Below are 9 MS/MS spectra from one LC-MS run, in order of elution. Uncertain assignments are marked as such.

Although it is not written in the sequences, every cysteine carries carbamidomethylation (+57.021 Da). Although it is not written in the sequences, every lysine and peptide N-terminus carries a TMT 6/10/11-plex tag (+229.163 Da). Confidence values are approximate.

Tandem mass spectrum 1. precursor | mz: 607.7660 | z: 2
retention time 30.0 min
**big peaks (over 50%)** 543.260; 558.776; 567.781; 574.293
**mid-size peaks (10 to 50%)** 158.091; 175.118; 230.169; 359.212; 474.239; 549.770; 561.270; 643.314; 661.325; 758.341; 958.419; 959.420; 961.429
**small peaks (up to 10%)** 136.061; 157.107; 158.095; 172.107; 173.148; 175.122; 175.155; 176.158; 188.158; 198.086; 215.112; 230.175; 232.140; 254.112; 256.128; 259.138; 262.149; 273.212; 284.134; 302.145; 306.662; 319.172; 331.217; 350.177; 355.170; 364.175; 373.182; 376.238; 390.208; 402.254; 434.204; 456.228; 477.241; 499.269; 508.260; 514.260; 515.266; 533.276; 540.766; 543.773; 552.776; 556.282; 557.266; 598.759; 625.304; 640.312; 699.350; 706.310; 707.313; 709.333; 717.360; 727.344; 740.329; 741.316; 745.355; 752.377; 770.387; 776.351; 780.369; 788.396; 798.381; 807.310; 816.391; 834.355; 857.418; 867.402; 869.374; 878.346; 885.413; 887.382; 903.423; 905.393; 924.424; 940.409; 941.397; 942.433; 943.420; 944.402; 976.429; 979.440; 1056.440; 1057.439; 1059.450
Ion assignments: y1-H2O at 157.107; y1-NH3 at 158.091; y1 at 175.118; y2-NH3 at 215.112; intact tag at 230.169; y2 at 232.140; int PSA at 256.128; y3-NH3 at 302.145; y3 at 319.172; a1 at 331.217; b1 at 359.212; y4-NH3 at 373.182; y4 at 390.208; b2-H2O at 456.228; b2 at 474.239; y5 at 477.241; b3-H3PO4 at 543.260; y6-H2O at 556.282; y6-NH3 at 557.266; precursor-H3PO4²⁺ at 558.776; y6 at 574.293; precursor-H2O²⁺ at 598.759; b4-H3PO4 at 640.312; y7-H3PO4 at 643.314; b5-H3PO4 at 727.344; y8-H3PO4 at 758.341; b6-H3PO4 at 798.381; b5-H2O at 807.310; b6-H2O at 878.346; b7-H3PO4 at 885.413; b8-H3PO4 at 942.433
Call: EDS(ph)PSASGR
Reliability: 0.99
Formula: C42[13C]4H77N13[15N]O22P
Calculated monoisotopic mass: 1213.5179 Da
Matched intensity: 55%
Bond coverage: 8 of 8
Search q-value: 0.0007

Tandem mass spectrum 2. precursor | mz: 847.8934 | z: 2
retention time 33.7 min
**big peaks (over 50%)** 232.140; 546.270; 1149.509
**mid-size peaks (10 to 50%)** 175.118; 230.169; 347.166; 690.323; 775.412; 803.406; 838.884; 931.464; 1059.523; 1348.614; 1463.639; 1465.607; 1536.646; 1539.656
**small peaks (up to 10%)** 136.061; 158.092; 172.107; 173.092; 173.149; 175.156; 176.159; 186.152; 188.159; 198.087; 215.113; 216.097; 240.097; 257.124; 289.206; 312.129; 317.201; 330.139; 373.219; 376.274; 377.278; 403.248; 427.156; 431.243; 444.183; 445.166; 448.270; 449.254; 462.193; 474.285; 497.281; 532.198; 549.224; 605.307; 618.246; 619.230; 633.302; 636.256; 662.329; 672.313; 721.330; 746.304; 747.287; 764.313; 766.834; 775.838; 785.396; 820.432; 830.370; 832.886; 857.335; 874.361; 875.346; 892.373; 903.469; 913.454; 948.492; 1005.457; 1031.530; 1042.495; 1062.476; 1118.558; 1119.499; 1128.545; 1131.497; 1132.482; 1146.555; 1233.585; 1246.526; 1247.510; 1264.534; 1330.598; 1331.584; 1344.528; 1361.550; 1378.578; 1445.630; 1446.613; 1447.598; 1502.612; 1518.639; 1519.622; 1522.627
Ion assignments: y1-NH3 at 158.092; y1 at 175.118; int QS-H2O at 198.087; y2-NH3 at 215.113; int QS at 216.097; intact tag at 230.169; y2 at 232.140; int QQ at 257.124; a1 at 289.206; b1 at 317.201; y3-NH3 at 330.139; y3 at 347.166; a2 at 403.248; b2 at 431.243; y4-H2O at 444.183; y4-NH3 at 445.166; y4 at 462.193; y5-NH3 at 532.198; b3 at 546.270; y5 at 549.224; a4 at 605.307; y6-H2O at 618.246; y6-NH3 at 619.230; b4 at 633.302; y6 at 636.256; a5 at 662.329; b5-H2O at 672.313; b5 at 690.323; y7-H2O at 746.304; y7-NH3 at 747.287; y7 at 764.313; a6 at 775.412; b6-H2O at 785.396; b6 at 803.406; precursor-H2O²⁺ at 838.884; y8-H2O at 874.361; y8-NH3 at 875.346; y8 at 892.373; a7 at 903.469; b7-H2O at 913.454; b7 at 931.464; y9 at 1005.457; a8 at 1031.530; b8-NH3 at 1042.495; b8 at 1059.523; y10 at 1062.476; a9 at 1118.558; b9-H2O at 1128.545; y11-H2O at 1131.497; y11-NH3 at 1132.482; b9 at 1146.555; y11 at 1149.509; b10 at 1233.585; y12-H2O at 1246.526; y12-NH3 at 1247.510; y12 at 1264.534; b11-H2O at 1330.598; b11-NH3 at 1331.584; b11 at 1348.614; y13-NH3 at 1361.550; y13 at 1378.578; b12-H2O at 1445.630; b12-NH3 at 1446.613; b12 at 1463.639
Call: SNDSGIQQSSDDGR
Reliability: 0.99
Formula: C62[13C]4H108N21[15N]O30
Calculated monoisotopic mass: 1693.7706 Da
Matched intensity: 81%
Bond coverage: 13 of 13
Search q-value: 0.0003

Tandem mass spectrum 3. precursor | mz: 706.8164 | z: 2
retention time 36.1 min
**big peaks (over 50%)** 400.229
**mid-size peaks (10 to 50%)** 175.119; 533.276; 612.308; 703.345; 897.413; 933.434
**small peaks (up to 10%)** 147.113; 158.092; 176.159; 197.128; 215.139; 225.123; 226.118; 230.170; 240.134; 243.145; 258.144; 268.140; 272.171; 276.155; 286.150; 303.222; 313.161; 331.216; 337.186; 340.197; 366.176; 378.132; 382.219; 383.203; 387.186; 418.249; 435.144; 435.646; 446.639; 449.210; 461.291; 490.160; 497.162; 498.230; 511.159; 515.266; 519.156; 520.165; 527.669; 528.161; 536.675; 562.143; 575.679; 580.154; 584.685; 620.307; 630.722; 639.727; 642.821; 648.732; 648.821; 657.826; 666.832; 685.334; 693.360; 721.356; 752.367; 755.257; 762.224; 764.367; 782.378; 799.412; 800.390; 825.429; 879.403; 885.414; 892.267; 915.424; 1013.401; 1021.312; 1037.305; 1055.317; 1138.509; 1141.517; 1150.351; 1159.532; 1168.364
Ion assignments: y1-NH3 at 158.092; y1 at 175.119; int PQ at 226.118; intact tag at 230.170; y2-NH3 at 286.150; a1 at 303.222; b1 at 331.216; y3-H2O at 382.219; y3-NH3 at 383.203; y3 at 400.229; b2 at 418.249; y8-H3PO4²⁺ at 449.210; y4-NH3 at 498.230; b3 at 533.276; y5 at 612.308; b4 at 620.307; precursor-H3PO4²⁺ at 657.826; b5-H3PO4 at 703.345; y7-H3PO4 at 782.378; b6-H3PO4 at 800.390; b7-H3PO4 at 915.424; b7 at 1013.401
Call: TSDST(ph)PDPQR
Reliability: 0.98
Formula: C51[13C]4H91N15[15N]O25P
Calculated monoisotopic mass: 1411.6183 Da
Matched intensity: 58%
Bond coverage: 7 of 9
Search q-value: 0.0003

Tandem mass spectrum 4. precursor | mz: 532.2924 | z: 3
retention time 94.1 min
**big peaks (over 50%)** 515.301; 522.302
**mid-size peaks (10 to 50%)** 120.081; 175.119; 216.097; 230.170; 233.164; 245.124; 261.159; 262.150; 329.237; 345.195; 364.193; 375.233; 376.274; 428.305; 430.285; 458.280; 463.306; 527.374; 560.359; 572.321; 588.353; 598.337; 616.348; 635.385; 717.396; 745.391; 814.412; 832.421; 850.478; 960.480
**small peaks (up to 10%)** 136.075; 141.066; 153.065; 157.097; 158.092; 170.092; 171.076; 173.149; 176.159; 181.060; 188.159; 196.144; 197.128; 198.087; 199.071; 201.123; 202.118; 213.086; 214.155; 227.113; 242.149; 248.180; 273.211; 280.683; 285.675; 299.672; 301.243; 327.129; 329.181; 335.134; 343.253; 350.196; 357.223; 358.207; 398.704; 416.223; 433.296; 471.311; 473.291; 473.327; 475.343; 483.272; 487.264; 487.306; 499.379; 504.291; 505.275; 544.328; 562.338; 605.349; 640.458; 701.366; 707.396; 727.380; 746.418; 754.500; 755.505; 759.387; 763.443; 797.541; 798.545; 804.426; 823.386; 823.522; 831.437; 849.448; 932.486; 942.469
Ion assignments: immonium F at 120.081; y1-NH3 at 158.092; y1 at 175.119; int SQ-H2O at 198.087; int IS at 201.123; int QI-CO at 214.155; int SQ at 216.097; intact tag at 230.170; int IF-CO at 233.164; int QI at 242.149; y2-NH3 at 245.124; int IF at 261.159; y2 at 262.150; int SQI at 329.181; b1 at 345.195; y3-H2O at 357.223; y3-NH3 at 358.207; y3 at 375.233; a2 at 430.285; b2 at 458.280; a3 at 487.306; y4-H2O at 504.291; y4-NH3 at 505.275; b3 at 515.301; y4 at 522.302; a4 at 588.353; b4-H2O at 598.337; b4 at 616.348; y5 at 635.385; a5 at 717.396; b5-H2O at 727.380; b5 at 745.391; y6-NH3 at 746.418; y6 at 763.443; a6 at 804.426; b6-H2O at 814.412; b6 at 832.421; y7 at 850.478; a7 at 932.486; b7-H2O at 942.469; b7 at 960.480
Call: DLGTESQIFISR
Reliability: 0.99
Formula: C67[13C]4H116N17[15N]O23
Calculated monoisotopic mass: 1593.8565 Da
Matched intensity: 71%
Bond coverage: 11 of 11
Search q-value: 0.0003

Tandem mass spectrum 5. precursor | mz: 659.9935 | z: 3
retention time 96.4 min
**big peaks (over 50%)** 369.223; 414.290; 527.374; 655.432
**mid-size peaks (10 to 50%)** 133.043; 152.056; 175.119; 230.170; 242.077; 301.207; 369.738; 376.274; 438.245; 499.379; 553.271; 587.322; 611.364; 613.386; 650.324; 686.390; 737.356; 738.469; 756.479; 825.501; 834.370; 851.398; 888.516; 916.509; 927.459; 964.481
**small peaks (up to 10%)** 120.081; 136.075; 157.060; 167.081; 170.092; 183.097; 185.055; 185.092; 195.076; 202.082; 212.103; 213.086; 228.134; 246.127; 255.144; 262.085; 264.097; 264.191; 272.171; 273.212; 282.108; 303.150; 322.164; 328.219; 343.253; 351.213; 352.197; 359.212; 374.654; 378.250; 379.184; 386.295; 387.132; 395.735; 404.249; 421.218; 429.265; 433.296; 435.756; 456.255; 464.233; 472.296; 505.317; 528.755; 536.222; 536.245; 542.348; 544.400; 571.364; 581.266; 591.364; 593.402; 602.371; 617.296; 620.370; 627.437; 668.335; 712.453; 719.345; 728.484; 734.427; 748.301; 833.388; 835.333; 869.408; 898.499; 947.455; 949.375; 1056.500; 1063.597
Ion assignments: immonium C(cam) at 133.043; int SP-H2O at 167.081; y1 at 175.119; int SP at 185.092; int NS at 202.082; int PD at 213.086; int LN at 228.134; intact tag at 230.170; y2-NH3 at 255.144; int TC at 262.085; y2 at 272.171; a1 at 273.212; b1 at 301.207; y3-H2O at 351.213; y3-NH3 at 352.197; y3 at 369.223; y6²⁺ at 374.654; a2 at 386.295; b2 at 414.290; y4-H3PO4 at 438.245; a3 at 499.379; b3 at 527.374; y4 at 536.222; y5-H3PO4 at 553.271; a4 at 627.437; y6-H3PO4 at 650.324; b4 at 655.432; a5 at 728.484; y7-H3PO4 at 737.356; b5-H2O at 738.469; y6 at 748.301; b5 at 756.479; y7 at 835.333; y8-H3PO4 at 851.398; a6 at 888.516; b6-H2O at 898.499; b6 at 916.509; y8 at 949.375; y9-H3PO4 at 964.481
Call: ALIQTCLNSPDS(ph)PPR
Reliability: 0.99
Formula: C78[13C]4H138N22[15N]O29PS
Calculated monoisotopic mass: 1976.9594 Da
Matched intensity: 63%
Bond coverage: 13 of 14
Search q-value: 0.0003

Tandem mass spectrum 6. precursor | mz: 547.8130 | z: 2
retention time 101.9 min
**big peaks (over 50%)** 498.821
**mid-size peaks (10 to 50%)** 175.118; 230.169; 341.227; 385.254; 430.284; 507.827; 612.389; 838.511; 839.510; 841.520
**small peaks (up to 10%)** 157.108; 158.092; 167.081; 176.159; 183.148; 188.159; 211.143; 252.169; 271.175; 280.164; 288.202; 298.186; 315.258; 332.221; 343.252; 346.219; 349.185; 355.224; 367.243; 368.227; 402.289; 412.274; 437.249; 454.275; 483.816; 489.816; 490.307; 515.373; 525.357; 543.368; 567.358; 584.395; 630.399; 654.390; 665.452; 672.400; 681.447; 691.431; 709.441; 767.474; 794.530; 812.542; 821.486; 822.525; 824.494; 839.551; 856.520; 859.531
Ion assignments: y1-H2O at 157.108; y1-NH3 at 158.092; y1 at 175.118; int PL-CO at 183.148; int PL at 211.143; intact tag at 230.169; y2-NH3 at 271.175; y2 at 288.202; a1 at 315.258; b1 at 343.252; y3-H2O at 367.243; y3-NH3 at 368.227; y3 at 385.254; a2 at 402.289; b2-H2O at 412.274; b2 at 430.284; y4-H3PO4 at 454.275; precursor-H3PO4²⁺ at 498.821; a3 at 515.373; b3-H2O at 525.357; b3 at 543.368; y5-H3PO4 at 567.358; b4-H3PO4 at 612.389; y6-H3PO4 at 654.390; b5-H3PO4 at 709.441; b6-H3PO4 at 822.525
Call: LSLS(ph)PLR
Reliability: 0.99
Formula: C43[13C]4H85N11[15N]O15P
Calculated monoisotopic mass: 1093.6100 Da
Matched intensity: 61%
Bond coverage: 6 of 6

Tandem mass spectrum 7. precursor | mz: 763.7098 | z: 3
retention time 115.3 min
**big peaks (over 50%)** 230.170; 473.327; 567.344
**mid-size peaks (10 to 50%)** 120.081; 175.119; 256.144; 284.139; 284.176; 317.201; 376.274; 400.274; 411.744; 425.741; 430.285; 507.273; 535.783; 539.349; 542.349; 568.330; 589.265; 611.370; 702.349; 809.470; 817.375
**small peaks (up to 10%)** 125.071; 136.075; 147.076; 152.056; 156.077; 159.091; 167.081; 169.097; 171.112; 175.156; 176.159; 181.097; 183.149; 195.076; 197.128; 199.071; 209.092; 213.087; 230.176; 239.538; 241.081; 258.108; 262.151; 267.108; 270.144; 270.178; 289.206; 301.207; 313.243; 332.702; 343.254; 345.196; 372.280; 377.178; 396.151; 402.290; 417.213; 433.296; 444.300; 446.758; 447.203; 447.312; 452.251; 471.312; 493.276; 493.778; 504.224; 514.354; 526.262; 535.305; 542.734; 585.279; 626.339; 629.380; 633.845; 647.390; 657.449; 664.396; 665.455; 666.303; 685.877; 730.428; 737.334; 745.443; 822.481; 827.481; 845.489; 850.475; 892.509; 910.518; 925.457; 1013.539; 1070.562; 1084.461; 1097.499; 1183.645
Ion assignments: immonium Y at 136.075; immonium W at 159.091; int GI at 171.112; intact tag at 230.170; int PW-CO at 256.144; int PW at 284.139; b3²⁺ at 284.176; a1 at 289.206; b1 at 317.201; b4²⁺ at 332.702; y1 at 376.274; a2 at 402.290; b5²⁺ at 425.741; b2 at 430.285; int PWY at 447.203; y2 at 473.327; int PWYG at 504.224; b6²⁺ at 507.273; b7²⁺ at 535.783; a3 at 539.349; y3-H3PO4 at 542.349; b3 at 567.344; y4-H3PO4 at 629.380; b9-H3PO4²⁺ at 633.845; b4 at 664.396; y5-H3PO4 at 730.428; a5 at 822.481; y6-H3PO4 at 827.481; b5 at 850.475; y6 at 925.457; b6 at 1013.539; b7 at 1070.562; b8 at 1183.645
Call: SLHPWYGIT(ph)PTSS(ph)PK
Reliability: 0.80
Next best: SLHPWYGIT(ph)PT(ph)SSPK 0.10; SLHPWYGIT(ph)PTS(ph)SPK 0.10
Positional isomers that this scan does not fully resolve.

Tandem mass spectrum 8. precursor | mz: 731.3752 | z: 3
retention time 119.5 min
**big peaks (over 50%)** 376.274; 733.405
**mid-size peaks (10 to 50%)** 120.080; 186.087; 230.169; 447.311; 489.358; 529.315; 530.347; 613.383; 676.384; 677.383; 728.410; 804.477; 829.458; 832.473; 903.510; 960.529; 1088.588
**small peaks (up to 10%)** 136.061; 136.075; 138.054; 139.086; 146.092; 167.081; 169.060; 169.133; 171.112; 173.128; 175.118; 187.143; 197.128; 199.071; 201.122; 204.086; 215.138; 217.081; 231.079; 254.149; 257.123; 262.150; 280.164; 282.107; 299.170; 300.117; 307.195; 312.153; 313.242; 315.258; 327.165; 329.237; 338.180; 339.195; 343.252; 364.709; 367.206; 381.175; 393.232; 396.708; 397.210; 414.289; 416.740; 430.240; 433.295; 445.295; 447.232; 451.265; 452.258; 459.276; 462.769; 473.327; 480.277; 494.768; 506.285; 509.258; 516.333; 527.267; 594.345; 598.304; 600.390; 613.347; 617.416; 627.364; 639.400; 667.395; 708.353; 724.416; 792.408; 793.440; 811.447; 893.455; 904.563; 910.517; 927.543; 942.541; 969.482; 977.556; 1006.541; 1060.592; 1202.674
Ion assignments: immonium F at 120.080; int VA at 171.112; int GQ at 186.087; int LT-CO at 187.143; int LT-H2O at 197.128; int TD-H2O at 199.071; int LT at 215.138; int TD at 217.081; intact tag at 230.169; int AGQ at 257.123; int GQL at 299.170; a1 at 315.258; y4-H3PO4²⁺ at 339.195; b1 at 343.252; y1 at 376.274; y5-H3PO4²⁺ at 396.708; b2 at 414.289; y6-H3PO4²⁺ at 447.232; y2 at 447.311; b3 at 529.315; y3-CH4SO at 530.347; y3 at 594.345; b4 at 676.384; y4-H3PO4 at 677.383; b5 at 733.405; y5-H3PO4 at 792.408; a6 at 804.477; b6 at 832.473; y6-H3PO4 at 893.455; b7 at 903.510; b8 at 960.529; y7-H3PO4 at 1006.541; a9 at 1060.592; b9 at 1088.588
Call: LADFGVAGQLTDT(ph)M(ox)AK
Reliability: 0.99
Formula: C87[13C]8H157N20[15N]2O32PS
Calculated monoisotopic mass: 2191.1002 Da
Matched intensity: 65%
Bond coverage: 12 of 15
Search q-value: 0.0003

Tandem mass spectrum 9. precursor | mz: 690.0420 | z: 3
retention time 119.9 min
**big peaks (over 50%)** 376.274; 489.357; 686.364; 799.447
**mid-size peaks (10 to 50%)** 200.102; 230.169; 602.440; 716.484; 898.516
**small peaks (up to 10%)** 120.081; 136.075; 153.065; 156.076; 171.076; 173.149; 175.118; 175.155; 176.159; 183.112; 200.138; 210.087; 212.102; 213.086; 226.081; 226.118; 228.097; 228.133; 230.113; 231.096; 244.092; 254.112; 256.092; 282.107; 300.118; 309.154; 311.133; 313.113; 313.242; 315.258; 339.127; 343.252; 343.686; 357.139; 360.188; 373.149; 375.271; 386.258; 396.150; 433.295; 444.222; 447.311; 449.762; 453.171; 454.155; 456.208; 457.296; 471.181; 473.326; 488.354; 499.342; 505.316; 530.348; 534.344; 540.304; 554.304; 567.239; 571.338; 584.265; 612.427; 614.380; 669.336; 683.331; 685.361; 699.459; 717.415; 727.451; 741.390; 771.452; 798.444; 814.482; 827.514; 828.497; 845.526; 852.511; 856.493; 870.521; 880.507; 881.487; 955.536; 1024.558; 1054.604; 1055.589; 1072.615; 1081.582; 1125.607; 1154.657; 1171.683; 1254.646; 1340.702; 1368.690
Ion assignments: int NL-CO at 200.138; int TE-H2O at 213.086; int EN-H2O at 226.081; int NL at 228.133; intact tag at 230.169; int TE at 231.096; int EN at 244.092; a1 at 315.258; b1 at 343.252; y1 at 376.274; b2 at 457.296; y2 at 489.357; b3 at 571.338; y3 at 602.440; b4-NH3 at 669.336; b4 at 686.364; y4-NH3 at 699.459; y4 at 716.484; a5 at 771.452; b5 at 799.447; y5-H2O at 827.514; y5-NH3 at 828.497; y5 at 845.526; a6 at 870.521; b6-H2O at 880.507; b6-NH3 at 881.487; b6 at 898.516; b7 at 955.536; b8-H3PO4 at 1024.558; y8-H3PO4 at 1072.615; b9-H3PO4 at 1125.607; y9-H3PO4 at 1171.683; b10-H3PO4 at 1254.646; b11-H3PO4 at 1368.690
Call: LNNDLVGS(ph)TENLLK
Reliability: 0.90
Next best: LNNDLVGST(ph)ENLLK 0.10
Positional isomers that this scan does not fully resolve.
Formula: C81[13C]8H153N20[15N]2O31P
Calculated monoisotopic mass: 2067.1019 Da
Matched intensity: 75%
Bond coverage: 12 of 13
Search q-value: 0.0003

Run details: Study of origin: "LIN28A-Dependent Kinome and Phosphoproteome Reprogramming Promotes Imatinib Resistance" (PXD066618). The sample analysed here came from Homo sapiens. The study compares the proteome and phosphoproteome of the K562 chronic myeloid leukemia cell line with an imatinib-resistant derivative (ImR), cultured with or without imatinib, to find mediators of tyrosine kinase inhibitor resistance. Further TMT plexes compare ImR cells with LIN28A shRNA knockdown against scrambled control, and K562 cells overexpressing LIN28A against empty vector. Each run is a high-pH fraction of one multiplexed TMT-11plex pool, so conditions are mixed within each run. Conditions of this sample: material: cells; medium: IMDM with GlutaMAX and 10% fetal bovine serum; extract: pSer/pThr phosphopeptides (Ti4+-IMAC). Protein digestion was performed with trypsin. Acquisition details: instrument Q Exactive Plus, fragmentation HCD.